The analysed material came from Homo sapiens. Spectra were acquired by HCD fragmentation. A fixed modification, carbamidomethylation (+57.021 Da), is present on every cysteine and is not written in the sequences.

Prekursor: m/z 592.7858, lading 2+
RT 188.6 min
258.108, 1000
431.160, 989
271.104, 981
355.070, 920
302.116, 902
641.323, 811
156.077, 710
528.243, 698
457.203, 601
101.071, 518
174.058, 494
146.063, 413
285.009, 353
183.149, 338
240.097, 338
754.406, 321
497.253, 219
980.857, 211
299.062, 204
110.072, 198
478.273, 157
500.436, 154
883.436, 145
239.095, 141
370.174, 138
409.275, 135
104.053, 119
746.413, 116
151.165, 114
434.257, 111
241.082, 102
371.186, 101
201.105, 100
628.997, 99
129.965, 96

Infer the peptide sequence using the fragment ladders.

The precursor has m/z 592.7858 and charge 2+, which gives a neutral mass of 1183.557 Da.

y series, reading in from the C-terminus, initial value water plus a proton (19.018):
y1 156.077: +137.059 = H
y2 271.104: +115.027 = D
y3 370.174: +99.070 = V
y4 457.203: +87.029 = S
y5 528.243: +71.040 = A
y6 641.323: +113.080 = L/I
y7 754.406: +113.083 = L/I
Beyond the last y ion, up to the whole peptide (MH+): 430.16 = a gap that this step does not resolve

b series, read from the N-terminus, starting from a proton (1.007):
b1 174.058: +173.051 = M with the terminal +42.01
b2 302.116: +128.058 = Q
b3 431.160: +129.044 = E

So the match is (ac)-MQEIIASVDH, and its mass works out to 1183.554 Da. The mass differences alone cannot distinguish L from I.

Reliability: high, 99%
Ions assigned: 101.071 Q immonium; 104.053 M immonium; 110.072 H immonium; 146.063 a1; 156.077 y1; 174.058 b1; 240.097 internal-QE-H2O; 258.108 internal-QE; 271.104 y2; 302.116 b2; 370.174 y3; 431.160 b3; 457.203 y4; 497.253 y9-H2O++; 528.243 y5; 641.323 y6; 754.406 y7